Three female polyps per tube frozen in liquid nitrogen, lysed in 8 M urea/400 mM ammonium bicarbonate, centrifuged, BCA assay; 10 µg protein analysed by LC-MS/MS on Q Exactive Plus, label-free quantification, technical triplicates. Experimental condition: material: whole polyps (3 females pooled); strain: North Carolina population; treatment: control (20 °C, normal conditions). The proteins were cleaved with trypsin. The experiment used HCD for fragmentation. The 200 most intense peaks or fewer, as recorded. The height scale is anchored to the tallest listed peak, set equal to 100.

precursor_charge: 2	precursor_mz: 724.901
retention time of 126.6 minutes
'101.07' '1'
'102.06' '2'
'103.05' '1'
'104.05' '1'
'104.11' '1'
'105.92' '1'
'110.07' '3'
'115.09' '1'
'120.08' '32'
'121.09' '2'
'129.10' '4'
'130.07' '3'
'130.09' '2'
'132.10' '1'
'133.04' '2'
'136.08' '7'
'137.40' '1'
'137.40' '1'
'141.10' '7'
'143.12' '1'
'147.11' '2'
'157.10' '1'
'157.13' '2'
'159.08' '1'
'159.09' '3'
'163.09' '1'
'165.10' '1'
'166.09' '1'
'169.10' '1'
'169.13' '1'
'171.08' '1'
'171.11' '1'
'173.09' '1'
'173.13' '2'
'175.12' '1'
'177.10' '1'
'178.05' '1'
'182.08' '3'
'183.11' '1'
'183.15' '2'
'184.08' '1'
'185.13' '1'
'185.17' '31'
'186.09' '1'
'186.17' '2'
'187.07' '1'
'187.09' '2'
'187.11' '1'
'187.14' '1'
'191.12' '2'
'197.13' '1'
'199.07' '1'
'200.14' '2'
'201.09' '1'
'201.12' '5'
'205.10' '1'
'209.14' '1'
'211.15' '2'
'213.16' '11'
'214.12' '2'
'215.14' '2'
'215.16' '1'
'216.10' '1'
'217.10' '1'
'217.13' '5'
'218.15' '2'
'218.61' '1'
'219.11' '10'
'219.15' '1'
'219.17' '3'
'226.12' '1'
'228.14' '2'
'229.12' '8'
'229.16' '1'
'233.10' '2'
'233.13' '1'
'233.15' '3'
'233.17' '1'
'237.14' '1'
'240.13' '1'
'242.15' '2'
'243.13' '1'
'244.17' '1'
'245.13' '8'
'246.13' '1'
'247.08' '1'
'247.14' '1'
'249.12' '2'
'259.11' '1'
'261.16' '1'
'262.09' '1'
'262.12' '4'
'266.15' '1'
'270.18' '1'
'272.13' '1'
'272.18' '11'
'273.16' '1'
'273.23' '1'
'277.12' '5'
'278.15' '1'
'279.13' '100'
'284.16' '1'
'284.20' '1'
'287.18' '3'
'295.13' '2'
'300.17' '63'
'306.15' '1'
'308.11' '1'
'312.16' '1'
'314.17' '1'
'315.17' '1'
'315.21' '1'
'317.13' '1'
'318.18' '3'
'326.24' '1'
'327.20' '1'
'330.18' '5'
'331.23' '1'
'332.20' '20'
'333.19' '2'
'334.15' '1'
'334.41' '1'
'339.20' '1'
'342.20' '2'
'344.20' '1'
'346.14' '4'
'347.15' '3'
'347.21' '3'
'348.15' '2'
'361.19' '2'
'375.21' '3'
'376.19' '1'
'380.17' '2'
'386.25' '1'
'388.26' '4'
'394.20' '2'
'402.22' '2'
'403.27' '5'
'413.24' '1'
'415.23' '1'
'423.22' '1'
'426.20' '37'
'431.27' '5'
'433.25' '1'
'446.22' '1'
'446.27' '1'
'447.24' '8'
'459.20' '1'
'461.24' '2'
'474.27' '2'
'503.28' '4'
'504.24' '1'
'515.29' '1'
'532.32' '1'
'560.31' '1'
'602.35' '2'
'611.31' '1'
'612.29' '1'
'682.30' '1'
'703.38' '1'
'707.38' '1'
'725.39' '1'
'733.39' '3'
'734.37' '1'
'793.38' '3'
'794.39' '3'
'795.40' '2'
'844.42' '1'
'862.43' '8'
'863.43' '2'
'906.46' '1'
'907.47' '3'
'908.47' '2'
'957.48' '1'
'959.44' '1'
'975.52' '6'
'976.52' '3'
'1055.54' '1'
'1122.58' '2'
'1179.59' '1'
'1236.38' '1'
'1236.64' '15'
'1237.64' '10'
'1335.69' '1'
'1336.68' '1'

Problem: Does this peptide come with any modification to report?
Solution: None.

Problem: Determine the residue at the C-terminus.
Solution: K = lysine.

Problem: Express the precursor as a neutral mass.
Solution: The neutral mass is 1447.787 Da, from (m/z − 1.00728) × 2.

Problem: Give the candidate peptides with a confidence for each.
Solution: {"IVGGFIEMVDGLAK": 0.99}

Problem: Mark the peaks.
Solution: 147.11 (y1); 218.15 (y2); 331.23 (y3); 388.26 (y4); 503.28 (y5); 602.35 (y6); 733.39 (y7); 862.43 (y8); 975.52 (y9); 1122.58 (y10); 1236.64 (y12); 1335.69 (y13); 213.16 (b2); 270.18 (b3); 327.20 (b4); 474.27 (b5); 129.10 (y1-H2O); 130.09 (y1-NH3); 200.14 (y2-H2O); 201.12 (y2-NH3); 844.42 (y8-H2O); 185.17 (a2); 446.27 (a5); 214.12 (internal VGG); 242.15 (internal GLA); 262.12 (internal GGF); 272.13 (internal VDG); 318.18 (internal GFI); 346.14 (internal MVD); 361.19 (internal VGGF); 102.06 (immonium E); 104.05 (immonium M); 120.08 (immonium F); 121.09 (immonium F isotope); 186.17 (a2 isotope); 219.15 (y2 isotope); 863.43 (y8 isotope); 976.52 (y9 isotope); 1237.64 (y12 isotope); 1336.68 (y13 isotope)

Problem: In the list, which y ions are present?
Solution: y1, y2, y3, y4, y5, y6, y7, y8, y9, y10, y12 and y13.